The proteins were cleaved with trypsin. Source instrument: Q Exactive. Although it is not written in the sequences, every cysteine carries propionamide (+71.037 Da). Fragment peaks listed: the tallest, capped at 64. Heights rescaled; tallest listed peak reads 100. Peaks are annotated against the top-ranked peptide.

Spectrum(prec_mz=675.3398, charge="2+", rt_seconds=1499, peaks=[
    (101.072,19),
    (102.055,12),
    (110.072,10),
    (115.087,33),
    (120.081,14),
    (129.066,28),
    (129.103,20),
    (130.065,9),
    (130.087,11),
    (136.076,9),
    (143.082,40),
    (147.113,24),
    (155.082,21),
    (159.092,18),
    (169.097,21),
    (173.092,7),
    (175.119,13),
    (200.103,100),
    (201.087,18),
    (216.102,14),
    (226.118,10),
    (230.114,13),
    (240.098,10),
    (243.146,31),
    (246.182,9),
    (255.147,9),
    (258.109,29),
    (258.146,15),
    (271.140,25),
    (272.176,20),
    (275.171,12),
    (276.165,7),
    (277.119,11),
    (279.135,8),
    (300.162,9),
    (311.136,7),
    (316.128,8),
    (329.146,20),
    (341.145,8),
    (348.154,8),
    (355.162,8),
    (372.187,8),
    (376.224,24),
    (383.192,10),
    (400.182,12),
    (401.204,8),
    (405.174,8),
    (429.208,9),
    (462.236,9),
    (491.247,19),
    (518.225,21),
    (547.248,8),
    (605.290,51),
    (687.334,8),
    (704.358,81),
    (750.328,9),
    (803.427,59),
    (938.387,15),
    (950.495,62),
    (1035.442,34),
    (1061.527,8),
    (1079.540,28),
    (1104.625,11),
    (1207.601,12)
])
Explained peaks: 101.072 is Q immonium, 102.055 is E immonium, 115.087 is a(2), 120.081 is F immonium, 129.066 is int. AG, 129.103 is y(1)-18, 130.087 is y(1)-17, 143.082 is b(2), 147.113 is y(1), 173.092 is int. AE-28, 200.103 is b(3), 201.087 is int. AE, 230.114 is int. TQ, 240.098 is int. GAE-18, 243.146 is a(4), 258.109 is int. GAE, 258.146 is y(2)-17, 271.140 is b(4), 275.171 is y(2), 277.119 is int. EF, 329.146 is int. VND, 348.154 is int. AEF, 372.187 is a(5), 376.224 is y(3), 400.182 is b(5), 405.174 is int. GAEF, 491.247 is y(4), 547.248 is b(6), 605.290 is y(5), 687.334 is y(6)-17, 704.358 is y(6), 803.427 is y(7), 950.495 is y(8), 1061.527 is y(9)-18, 1079.540 is y(9), 1207.601 is y(11)
Plausible peptides:
- AAGAEFVVNDTQK - confident, 99%
PTMs: none | Formula: C58H92N16O21 | Calculated mass: 1348.6623 Da | Share of listed intensity explained: 72% | Bond coverage: 11 of 12 | Precursor neutral mass: 1348.665 Da